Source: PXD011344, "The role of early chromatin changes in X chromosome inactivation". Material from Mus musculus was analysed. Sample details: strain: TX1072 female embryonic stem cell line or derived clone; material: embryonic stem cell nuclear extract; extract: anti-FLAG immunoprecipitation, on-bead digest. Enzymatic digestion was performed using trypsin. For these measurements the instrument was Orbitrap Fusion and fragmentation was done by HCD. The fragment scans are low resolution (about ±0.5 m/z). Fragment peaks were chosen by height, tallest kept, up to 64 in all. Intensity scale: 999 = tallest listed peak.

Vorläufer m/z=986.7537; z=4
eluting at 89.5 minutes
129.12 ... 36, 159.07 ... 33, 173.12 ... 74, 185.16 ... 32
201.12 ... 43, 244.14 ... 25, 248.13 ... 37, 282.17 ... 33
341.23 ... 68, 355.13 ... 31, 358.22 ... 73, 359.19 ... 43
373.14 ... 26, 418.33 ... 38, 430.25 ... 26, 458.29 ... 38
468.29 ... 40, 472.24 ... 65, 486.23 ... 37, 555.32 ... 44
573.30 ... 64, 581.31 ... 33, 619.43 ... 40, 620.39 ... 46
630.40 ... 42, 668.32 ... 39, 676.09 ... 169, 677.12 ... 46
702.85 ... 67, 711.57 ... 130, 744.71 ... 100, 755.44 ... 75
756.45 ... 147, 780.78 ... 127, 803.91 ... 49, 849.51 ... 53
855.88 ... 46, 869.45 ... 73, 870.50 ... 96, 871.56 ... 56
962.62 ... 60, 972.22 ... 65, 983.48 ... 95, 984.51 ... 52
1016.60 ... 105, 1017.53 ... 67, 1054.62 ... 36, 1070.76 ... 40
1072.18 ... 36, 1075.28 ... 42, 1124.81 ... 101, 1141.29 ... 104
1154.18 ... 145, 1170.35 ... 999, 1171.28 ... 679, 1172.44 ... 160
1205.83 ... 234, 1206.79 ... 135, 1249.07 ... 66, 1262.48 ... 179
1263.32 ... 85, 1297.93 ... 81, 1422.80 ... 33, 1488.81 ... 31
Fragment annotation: 129.12 is y1-H2O | 173.12 is a2 | 201.12 is b2 | 248.13 is y2 | 355.13 is b4-H2O | 373.14 is b4 | 418.33 is y4 | 458.29 is a5 | 468.29 is b5-H2O | 486.23 is b5 | 555.32 is b6-H2O | 573.30 is b6 | 581.31 is y5 | 619.43 is b12++ | 668.32 is y6 | 676.09 is b13++ or y19+++ | 711.57 is b14++ | 755.44 is y7 | 780.78 is y22+++ | 870.50 is y8 | 871.56 is y8 iso1 | 983.48 is y9 | 984.51 is y9 iso1 | 1054.62 is b21++ | 1124.81 is y32+++ | 1170.35 is y22++ | 1205.83 is y23++ | 1262.48 is y24++ | 1297.93 is y25++ | 1422.80 is b28-H2O++
Interpretation: SIDGLSPDKPLNLALAPCNSTGREPDLSVLDSSYGITK (high, 90%)
Formula: C170H279N45O60S
Monoisotopic mass: 3942.9885 Da
Matched intensity: 52%
Bonds covered: 17 of 37